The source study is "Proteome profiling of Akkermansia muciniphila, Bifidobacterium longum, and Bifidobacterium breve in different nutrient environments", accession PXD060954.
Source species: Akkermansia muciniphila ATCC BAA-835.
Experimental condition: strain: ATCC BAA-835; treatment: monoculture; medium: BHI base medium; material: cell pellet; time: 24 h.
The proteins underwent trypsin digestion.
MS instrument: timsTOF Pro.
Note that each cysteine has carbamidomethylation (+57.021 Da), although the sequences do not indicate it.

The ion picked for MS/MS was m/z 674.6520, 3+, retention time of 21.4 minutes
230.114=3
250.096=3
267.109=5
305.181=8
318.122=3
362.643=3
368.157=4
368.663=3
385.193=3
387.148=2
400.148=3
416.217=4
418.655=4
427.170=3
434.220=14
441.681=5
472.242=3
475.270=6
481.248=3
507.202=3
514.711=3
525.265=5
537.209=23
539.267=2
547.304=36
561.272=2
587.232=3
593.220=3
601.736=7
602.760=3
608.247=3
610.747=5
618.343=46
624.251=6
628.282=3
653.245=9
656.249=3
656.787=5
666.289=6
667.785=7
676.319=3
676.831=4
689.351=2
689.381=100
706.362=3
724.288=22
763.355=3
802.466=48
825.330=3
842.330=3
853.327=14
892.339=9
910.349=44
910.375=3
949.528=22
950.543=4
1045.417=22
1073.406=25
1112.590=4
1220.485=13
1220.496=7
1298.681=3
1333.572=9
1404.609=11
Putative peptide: EHEQEAEGYFLAALESAK, 95%
PTMs: none
Precursor mass error: -1.8 ppm
Intensity explained: 83%
Source protein: Tetratricopeptide TPR_2 repeat protein (Amuc_0544, B2UP12)
Protein's organism: Akkermansia muciniphila
Measured neutral mass: 2020.934 Da
Identified fragments:
230.114=3 ?
250.096=3 ?
267.109=5 b2+
305.181=8 y3+
318.122=3 b5-H2O++
362.643=3 b6++
368.157=4 a3+
368.663=3 ?
385.193=3 ?
387.148=2 int. EQE
400.148=3 ?
416.217=4 y4-H2O+
418.655=4 b7-NH3++
427.170=3 b7++
434.220=14 y4+
441.681=5 ?
472.242=3 ?
475.270=6 y9++
481.248=3 ?
507.202=3 ?
514.711=3 ?
525.265=5 ?
537.209=23 b9++
539.267=2 ?
547.304=36 y5+
561.272=2 ?
587.232=3 ?
593.220=3 ?
601.736=7 b10-H2O++
602.760=3 ?
608.247=3 ?
610.747=5 b10++
618.343=46 y6+
624.251=6 ?
628.282=3 ?
653.245=9 b5+
656.249=3 ?
656.787=5 ?
666.289=6 ?
667.785=7 ?
676.319=3 ?
676.831=4 y13-NH3++
689.351=2 ?
689.381=100 y7+
706.362=3 ?
724.288=22 b6+
763.355=3 ?
802.466=48 y8+
825.330=3 a7+
842.330=3 ?
853.327=14 b7+
892.339=9 b8-H2O+
910.349=44 b8+
910.375=3 ?
949.528=22 y9+
950.543=4 ?
1045.417=22 a9+
1073.406=25 b9+
1112.590=4 y10+
1220.485=13 b10+
1220.496=7 ?
1298.681=3 y12+
1333.572=9 b11+
1404.609=11 b12+